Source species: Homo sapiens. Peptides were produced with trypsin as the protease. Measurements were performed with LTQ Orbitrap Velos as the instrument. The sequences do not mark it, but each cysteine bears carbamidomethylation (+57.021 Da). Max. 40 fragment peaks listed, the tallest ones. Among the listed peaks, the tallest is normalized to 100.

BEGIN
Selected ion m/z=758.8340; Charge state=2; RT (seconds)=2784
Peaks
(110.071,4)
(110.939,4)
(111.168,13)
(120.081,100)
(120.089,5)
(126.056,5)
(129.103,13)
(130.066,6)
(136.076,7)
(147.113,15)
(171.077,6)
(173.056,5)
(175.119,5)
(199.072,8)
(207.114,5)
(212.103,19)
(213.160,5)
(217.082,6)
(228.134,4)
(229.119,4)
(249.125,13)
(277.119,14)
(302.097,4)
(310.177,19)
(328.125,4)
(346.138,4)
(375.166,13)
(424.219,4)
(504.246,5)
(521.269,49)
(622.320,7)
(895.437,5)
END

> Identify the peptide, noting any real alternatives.
1. ESFEESWTPNYK (near certain)

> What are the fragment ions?
120.081 -> imm(F), 521.269 -> y(4), 212.103 -> int PN, 310.177 -> y(2), 147.113 -> y(1), 277.119 -> int FE, 375.166 -> int SWT, 129.103 -> y(1)-H2O, 249.125 -> int FE-CO, 199.072 -> b(2)-H2O, 622.320 -> y(5), 136.076 -> imm(Y), 217.082 -> b(2), 895.437 -> y(7), 504.246 -> y(4)-NH3, 424.219 -> y(3), 346.138 -> b(3)-H2O